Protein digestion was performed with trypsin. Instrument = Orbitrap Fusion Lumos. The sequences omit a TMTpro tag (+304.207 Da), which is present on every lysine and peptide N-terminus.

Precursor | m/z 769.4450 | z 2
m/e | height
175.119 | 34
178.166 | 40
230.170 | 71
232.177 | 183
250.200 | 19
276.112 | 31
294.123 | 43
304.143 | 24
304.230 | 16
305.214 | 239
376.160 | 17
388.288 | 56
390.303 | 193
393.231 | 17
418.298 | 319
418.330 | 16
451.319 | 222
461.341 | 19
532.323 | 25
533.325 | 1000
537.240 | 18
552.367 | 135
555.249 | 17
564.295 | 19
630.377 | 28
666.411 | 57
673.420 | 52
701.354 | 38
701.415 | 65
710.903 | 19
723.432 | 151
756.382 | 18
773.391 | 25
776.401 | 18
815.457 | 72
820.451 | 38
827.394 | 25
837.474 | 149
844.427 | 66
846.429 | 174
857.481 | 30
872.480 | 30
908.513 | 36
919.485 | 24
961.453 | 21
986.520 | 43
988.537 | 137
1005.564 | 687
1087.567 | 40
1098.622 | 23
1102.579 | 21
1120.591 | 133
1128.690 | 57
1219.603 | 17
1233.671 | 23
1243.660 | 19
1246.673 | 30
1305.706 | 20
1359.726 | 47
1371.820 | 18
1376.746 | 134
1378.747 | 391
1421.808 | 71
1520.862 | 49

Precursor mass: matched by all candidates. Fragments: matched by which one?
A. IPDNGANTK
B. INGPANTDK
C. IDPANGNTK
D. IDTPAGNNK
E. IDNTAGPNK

Choice C, IDPANGNTK. Matches among the b and y ions: 10 for A, 4 for B, 16 for C, 6 for D and 6 for E.

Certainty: 0.99
Annotation: [(533.325, "b(2)"), (1005.564, "y(7)"), (418.298, "b(1)"), (305.214, "cleaved tag"), (451.319, "y(1)"), (390.303, "a(1)"), (723.432, "y(4)"), (837.474, "y(5)"), (988.537, "y(7)-NH3"), (552.367, "y(2)"), (1120.591, "y(8)"), (815.457, "b(5)"), (701.415, "b(4)"), (666.411, "y(3)"), (673.420, "a(4)"), (986.520, "b(7)"), (1087.567, "b(8)"), (820.451, "y(5)-NH3"), (908.513, "y(6)"), (872.480, "b(6)"), (630.377, "b(3)"), (1102.579, "y(8)-H2O"), (555.249, "internal PANGNT")]